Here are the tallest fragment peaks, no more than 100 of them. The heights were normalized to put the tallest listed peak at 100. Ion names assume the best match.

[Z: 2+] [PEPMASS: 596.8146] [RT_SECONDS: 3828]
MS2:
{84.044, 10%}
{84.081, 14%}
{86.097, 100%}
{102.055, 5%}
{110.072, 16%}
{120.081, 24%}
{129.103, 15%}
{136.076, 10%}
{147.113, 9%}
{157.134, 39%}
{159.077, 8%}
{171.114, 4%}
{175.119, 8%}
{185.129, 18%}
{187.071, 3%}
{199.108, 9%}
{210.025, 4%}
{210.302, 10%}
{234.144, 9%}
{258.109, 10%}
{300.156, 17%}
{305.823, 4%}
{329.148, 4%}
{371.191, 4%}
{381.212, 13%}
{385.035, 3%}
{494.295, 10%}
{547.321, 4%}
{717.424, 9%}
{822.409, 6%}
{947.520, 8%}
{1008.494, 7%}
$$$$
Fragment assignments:
147.11	y1
234.14	y2
381.21	y3
494.30	y4
1008.49	y9
185.13	b2
300.16	b3
371.19	b4
129.10	y1-H2O
157.13	a2
159.08	int AD-CO
187.07	int AD
258.11	int QE
84.04	Imm-E-H2O
84.08	Imm-K-NH3
86.10	Imm-L/I
102.06	Imm-E
120.08	Imm-F
Best match: LADAAQELFSK, high, 99%
Modifications: none; Molecular formula: C53H85N13O18; Monoisotopic mass: 1191.6136 Da; Mass error: +0.9 ppm; Matched intensity: 76%; Cleavages seen: 7 of 10; Protein match: NADH:ubiquinone reductase (non-electrogenic) (BN1205_082690, B9PTW2); Residues: 479-489; Precursor neutral mass: 1191.615 Da

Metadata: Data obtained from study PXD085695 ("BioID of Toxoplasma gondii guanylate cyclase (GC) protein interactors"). Sample: Toxoplasma gondii RH. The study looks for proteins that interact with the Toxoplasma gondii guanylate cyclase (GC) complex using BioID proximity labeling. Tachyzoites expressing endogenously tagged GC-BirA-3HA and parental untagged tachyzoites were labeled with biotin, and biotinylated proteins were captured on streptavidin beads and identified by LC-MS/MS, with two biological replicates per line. Recorded for this sample: strain: RH; material: tachyzoites (purified from human foreskin fibroblasts); treatment: biotin 160 µM; time: 18 h; medium: D10 medium on human foreskin fibroblasts; extract: streptavidin pull-down of biotinylated proteins, on-bead trypsin digest. Proteins were subjected to digestion with trypsin. Recorded on Q Exactive.